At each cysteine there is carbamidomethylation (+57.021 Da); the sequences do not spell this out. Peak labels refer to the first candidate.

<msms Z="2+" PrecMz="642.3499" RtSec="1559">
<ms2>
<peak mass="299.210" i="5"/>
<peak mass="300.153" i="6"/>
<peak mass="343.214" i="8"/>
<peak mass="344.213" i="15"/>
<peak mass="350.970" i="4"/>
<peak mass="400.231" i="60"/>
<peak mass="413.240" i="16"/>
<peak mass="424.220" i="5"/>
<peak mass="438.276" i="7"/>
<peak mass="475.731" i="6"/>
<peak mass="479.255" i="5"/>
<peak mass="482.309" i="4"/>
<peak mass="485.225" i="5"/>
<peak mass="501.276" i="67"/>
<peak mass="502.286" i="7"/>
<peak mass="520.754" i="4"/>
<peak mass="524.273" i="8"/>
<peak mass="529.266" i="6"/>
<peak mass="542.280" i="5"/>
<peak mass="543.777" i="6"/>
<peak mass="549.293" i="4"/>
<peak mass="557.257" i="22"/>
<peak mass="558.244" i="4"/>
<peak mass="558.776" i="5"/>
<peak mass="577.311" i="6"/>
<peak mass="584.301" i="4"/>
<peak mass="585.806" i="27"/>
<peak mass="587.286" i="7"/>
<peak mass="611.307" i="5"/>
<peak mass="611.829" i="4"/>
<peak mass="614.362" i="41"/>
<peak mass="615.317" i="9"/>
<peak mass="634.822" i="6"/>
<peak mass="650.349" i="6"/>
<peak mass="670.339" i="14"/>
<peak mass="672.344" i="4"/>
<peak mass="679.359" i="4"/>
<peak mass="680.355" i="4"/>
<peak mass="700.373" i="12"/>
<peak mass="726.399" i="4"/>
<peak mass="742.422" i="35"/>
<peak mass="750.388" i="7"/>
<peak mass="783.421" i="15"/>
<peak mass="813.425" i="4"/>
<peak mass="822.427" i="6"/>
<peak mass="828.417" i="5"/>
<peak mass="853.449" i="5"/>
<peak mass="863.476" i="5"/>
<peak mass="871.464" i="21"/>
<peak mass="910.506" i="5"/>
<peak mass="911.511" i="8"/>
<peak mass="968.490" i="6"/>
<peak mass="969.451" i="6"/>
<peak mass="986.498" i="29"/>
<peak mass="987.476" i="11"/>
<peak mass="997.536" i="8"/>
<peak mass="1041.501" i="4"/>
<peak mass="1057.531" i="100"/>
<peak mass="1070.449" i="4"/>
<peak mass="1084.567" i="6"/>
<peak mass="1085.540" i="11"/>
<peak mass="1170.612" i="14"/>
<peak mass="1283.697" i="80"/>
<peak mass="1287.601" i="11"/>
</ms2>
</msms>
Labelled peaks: 343.214: y3 +PAR | 400.231: y4 +G | 501.276: y5 +T | 614.362: y6 +L | 742.422: y7 +Q | 871.464: y8 +E | 986.498: y9 +D | 1057.531: y10 +A | 529.266: y10++ | 1170.612: y11 +L | 585.806: y11++ | 413.240: b4 | 542.280: b5 +E | 670.339: b6 +Q | 783.421: b7 +L | 853.449: y8-H2O | 968.490: y9-H2O | 969.451: y9-NH3 | 520.754: y10-NH3++ | 524.273: b5-H2O | 1283.697: precursor
Candidate peptides: {"ILADEQLTGPAR": 0.99}
Formula: C55H94N16O19
Error: -2.2 ppm
Backbone bonds with an ion: 9 of 11
Protein: ATP-dependent helicase (BruAb1_1754, Q57BB2)
Neutral mass: 1282.685 Da
Cleavage: one end was not made by the enzyme

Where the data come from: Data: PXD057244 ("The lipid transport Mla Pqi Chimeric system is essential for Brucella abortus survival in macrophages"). The biological source of the sample is Brucella abortus. Recorded for this sample: material: cell lysate; extract: Strep-tag affinity pull-down of MpcA (MagStrep XT beads). Enzyme: trypsin. Instrument = timsTOF Pro.